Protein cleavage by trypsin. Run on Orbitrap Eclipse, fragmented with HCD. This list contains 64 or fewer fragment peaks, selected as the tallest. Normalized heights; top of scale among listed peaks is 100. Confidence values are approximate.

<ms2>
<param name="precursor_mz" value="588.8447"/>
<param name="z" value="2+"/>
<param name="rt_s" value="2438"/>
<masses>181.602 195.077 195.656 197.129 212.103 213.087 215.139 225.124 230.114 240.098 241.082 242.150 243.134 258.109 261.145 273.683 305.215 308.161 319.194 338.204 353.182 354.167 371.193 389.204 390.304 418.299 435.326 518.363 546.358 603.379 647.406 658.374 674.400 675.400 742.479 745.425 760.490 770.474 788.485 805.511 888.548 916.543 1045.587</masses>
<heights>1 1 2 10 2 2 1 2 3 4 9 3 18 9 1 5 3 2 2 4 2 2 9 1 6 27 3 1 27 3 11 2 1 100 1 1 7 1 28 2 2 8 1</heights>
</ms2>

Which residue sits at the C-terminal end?
Leucine or isoleucine, L/I.

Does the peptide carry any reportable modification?
Yes. What should be reported: a TMTpro tag on the N-terminus.

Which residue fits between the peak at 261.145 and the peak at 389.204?
The spacing comes out at 128.059. That corresponds to glutamine (Q), residue mass 128.059.

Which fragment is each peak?
y2 +EL (261.145), y3 +Q (389.204), b1 +[+304.2071]-L (418.299), b4 +ADA (675.400), b5 +L (788.485), b6 +Q (916.543), b7 +E (1045.587), y2-H2O (243.134), y3-H2O (371.193), b5-H2O (770.474), a1 (390.304), a4 (647.406), a5 (760.490), a6 (888.548), internal-QE-CO (230.114), internal-QE-H2O (240.098), internal-LQ (242.150), internal-QE (258.109), tag ion (305.215)

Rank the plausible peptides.
[+304.2071]-LADALQEL - 0.98

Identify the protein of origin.
Prelamin-A/C (Lmna, P48678), residues 241 to 248.

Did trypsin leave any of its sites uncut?
None.

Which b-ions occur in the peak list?
b1, b4, b5, b6 and b7.